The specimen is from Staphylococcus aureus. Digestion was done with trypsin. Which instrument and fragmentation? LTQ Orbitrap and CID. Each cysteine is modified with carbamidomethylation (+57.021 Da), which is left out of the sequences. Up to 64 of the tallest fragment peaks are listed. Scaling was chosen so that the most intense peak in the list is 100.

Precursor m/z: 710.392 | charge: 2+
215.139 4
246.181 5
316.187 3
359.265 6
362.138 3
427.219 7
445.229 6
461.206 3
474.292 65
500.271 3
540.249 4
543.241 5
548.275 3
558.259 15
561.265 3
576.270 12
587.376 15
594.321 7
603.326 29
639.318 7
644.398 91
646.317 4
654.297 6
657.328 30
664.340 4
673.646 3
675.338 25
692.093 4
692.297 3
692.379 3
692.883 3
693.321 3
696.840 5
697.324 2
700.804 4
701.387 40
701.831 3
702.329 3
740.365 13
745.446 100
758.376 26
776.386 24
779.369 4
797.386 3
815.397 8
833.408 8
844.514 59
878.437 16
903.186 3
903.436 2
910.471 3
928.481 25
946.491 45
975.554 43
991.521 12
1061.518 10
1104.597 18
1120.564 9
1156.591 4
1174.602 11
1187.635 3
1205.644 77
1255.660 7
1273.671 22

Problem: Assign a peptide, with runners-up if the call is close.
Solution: TITEMVTGIDIVK (0.99)

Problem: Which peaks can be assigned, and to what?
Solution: 215.139 = b2, 246.181 = y2, 316.187 = b3, 359.265 = y3, 362.138 = internal TEM, 427.219 = b4-H2O, 445.229 = b4, 461.206 = internal TEMV, 474.292 = y4, 548.275 = a5, 558.259 = b5-H2O, 576.270 = b5, 587.376 = y5, 594.321 = y11-H2O 2+, 603.326 = y11 2+, 644.398 = y6, 657.328 = b6-H2O, 675.338 = b6, 701.387 = precursor-H2O 2+, 745.446 = y7, 758.376 = b7-H2O, 776.386 = b7, 815.397 = b8-H2O, 833.408 = b8, 844.514 = y8, 928.481 = b9-H2O, 946.491 = b9, 975.554 = y9, 1061.518 = b10, 1104.597 = y10, 1156.591 = b11-H2O, 1174.602 = b11, 1187.635 = y11-H2O, 1205.644 = y11, 1255.660 = b12-H2O, 1273.671 = b12

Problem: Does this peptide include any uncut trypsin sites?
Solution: No.

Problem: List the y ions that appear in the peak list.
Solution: y2, y3, y4, y5, y6, y7, y8, y9, y10 and y11.

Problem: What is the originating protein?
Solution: Pyruvate carboxylase (pycA, A0A0H3JRU9), residues 300 to 312.

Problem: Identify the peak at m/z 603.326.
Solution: The annotation at m/z 603.326 is y11 2+, which stands for the last 11 residues (TEMVTGIDIVK), charge 2+.